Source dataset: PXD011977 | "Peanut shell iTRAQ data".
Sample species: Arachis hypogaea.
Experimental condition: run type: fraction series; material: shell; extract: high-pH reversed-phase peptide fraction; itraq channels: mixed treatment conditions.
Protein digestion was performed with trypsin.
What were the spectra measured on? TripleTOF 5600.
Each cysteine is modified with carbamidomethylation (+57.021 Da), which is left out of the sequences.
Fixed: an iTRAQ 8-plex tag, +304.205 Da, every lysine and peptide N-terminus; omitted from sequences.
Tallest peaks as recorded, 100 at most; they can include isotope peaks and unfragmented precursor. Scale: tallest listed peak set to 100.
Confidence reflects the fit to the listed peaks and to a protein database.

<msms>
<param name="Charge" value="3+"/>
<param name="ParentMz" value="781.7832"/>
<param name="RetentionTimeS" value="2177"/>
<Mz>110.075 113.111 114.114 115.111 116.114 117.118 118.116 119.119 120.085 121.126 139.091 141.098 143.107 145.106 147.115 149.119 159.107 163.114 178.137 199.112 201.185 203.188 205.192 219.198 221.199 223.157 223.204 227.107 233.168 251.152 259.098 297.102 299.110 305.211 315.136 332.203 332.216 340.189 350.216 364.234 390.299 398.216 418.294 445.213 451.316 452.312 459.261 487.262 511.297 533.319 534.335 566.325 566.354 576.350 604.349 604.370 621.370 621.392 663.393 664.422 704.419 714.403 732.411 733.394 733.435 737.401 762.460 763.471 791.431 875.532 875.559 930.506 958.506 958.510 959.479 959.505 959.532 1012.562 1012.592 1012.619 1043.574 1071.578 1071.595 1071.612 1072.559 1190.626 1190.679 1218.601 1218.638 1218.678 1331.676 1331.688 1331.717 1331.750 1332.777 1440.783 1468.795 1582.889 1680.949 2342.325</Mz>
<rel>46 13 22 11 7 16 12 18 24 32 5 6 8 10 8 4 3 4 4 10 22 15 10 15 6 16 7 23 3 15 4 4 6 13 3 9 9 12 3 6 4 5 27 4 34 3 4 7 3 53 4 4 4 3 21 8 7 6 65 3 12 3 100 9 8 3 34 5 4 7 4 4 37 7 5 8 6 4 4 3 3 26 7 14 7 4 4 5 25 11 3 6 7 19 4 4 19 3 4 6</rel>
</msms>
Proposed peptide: LDAQPELFIHIVPDK
Certainty: secure, 99%
PTMs: only the fixed ones
Calculated monoisotopic mass: 2342.3459 Da
Error: -7.7 ppm
Intensity explained: 49%
Backbone bonds with an ion: 13 of 14
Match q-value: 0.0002
Measured neutral mass: 2342.328 Da
Order taken from the database: P5-E6
Peaks accounted for:
- tag reporter, 113.11
- tag reporter, 114.11
- tag reporter, 115.11
- tag reporter, 116.11
- tag reporter, 117.12
- tag reporter, 118.12
- tag reporter, 119.12
- whole tag, 305.21
- y3++, 332.20
- internal HIV, 350.22
- internal IHI, 364.23
- a1, 390.30
- internal FIH, 398.22
- b1, 418.29
- y1, 451.32
- internal LFIH, 511.30
- b2, 533.32
- y2, 566.35
- b3, 604.35
- y3, 663.39
- a4, 704.42
- b4-H2O, 714.40
- b4, 732.41
- y4, 762.46
- b11++, 791.43
- y5, 875.56
- b6, 958.51
- b6 isotope, 959.51
- y6, 1012.62
- b7, 1071.60
- b8, 1218.68
- b9, 1331.75
- b10, 1468.80
- b12, 1680.95